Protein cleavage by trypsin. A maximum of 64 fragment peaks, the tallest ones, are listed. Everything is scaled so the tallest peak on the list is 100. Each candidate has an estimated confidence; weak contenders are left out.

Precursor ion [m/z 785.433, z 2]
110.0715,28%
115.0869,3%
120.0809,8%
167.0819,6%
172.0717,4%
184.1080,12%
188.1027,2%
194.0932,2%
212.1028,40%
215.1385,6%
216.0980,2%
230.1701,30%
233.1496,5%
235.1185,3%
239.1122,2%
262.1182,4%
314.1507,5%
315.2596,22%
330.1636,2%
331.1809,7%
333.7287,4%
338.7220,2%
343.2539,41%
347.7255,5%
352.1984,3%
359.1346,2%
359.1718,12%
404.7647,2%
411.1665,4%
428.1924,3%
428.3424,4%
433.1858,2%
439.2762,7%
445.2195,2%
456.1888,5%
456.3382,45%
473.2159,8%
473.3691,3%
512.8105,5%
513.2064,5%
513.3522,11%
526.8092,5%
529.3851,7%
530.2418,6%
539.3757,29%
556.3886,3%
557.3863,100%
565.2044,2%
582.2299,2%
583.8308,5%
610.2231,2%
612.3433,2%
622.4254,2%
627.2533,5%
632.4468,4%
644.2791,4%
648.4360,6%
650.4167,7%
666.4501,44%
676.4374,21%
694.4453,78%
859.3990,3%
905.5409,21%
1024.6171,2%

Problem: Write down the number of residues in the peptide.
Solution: The peptide is 12 residues long.

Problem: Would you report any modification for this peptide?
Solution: Yes; a TMT 6/10/11-plex tag on the N-terminus.

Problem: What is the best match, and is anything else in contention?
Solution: {"(tmt)-IITHPNFNGNTL": "high"}

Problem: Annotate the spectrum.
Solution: 110.0715 imm(H) | 120.0809 imm(F) | 172.0717 int NG | 184.1080 int PN-CO | 188.1027 int NT-CO | 212.1028 int PN | 215.1385 y2-H2O | 216.0980 int NT | 230.1701 cleaved tag | 233.1496 y2 | 235.1185 int HP | 239.1122 int TH | 262.1182 int NF | 315.2596 a1 | 330.1636 y3-NH3 | 343.2539 b1 | 352.1984 int ITH | 359.1718 int PNF | 428.3424 a2 | 433.1858 int NFNG | 456.3382 b2 | 473.2159 int PNFN | 526.8092 b7++ | 539.3757 b3-H2O | 557.3863 b3 | 583.8308 b8++ | 612.3433 b9++ | 644.2791 int PNFNGN | 666.4501 a4 | 676.4374 b4-H2O | 694.4453 b4 | 859.3990 y8-NH3 | 905.5409 b6